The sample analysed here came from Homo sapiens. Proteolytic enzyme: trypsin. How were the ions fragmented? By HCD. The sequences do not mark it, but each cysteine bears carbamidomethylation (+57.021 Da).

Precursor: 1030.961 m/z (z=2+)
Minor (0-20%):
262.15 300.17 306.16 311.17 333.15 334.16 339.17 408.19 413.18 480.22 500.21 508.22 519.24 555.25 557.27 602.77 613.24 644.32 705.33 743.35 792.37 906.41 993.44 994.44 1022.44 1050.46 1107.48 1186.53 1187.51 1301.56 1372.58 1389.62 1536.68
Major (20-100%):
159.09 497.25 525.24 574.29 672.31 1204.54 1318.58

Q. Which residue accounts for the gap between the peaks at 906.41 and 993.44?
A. Delta = 87.03; match: serine (S) (residue mass 87.03).

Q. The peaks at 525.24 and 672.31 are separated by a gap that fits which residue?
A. The gap equals 147.07 and corresponds to phenylalanine (F), which has a residue mass of 147.07.

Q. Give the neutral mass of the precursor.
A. First m/z − 1.00728, then × 2: 2059.907 Da.

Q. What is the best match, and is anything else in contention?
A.
1) (-17.03)-QNLWFANPGGSNSMPSQSR: secure

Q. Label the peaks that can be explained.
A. 159.09 = imm W, 262.15 = y2, 300.17 = internal LW, 306.16 = internal WF-28, 311.17 = a3, 333.15 = internal FAN, 334.16 = internal WF, 339.17 = b3, 413.18 = internal PGGSN, 497.25 = a4, 500.21 = internal PGGSNS, 508.22 = b4-17, 519.24 = internal WFAN, 525.24 = b4, 557.27 = y5-17, 574.29 = y5, 602.77 = y12^2+, 644.32 = a5, 672.31 = b5, 705.33 = y6, 743.35 = b6, 792.37 = y7, 906.41 = y8, 993.44 = y9, 994.44 = b9-17, 1022.44 = p-17^2+, 1050.46 = y10, 1107.48 = y11, 1186.53 = y12-18, 1187.51 = y12-17, 1204.54 = y12, 1301.56 = y13-17, 1318.58 = y13, 1372.58 = y14-17, 1389.62 = y14, 1536.68 = y15

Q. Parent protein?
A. Protein Smaug homolog 2 (SAMD4B, Q5PRF9), residues 616 to 634.

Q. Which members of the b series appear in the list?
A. b3, b4, b5 and b6.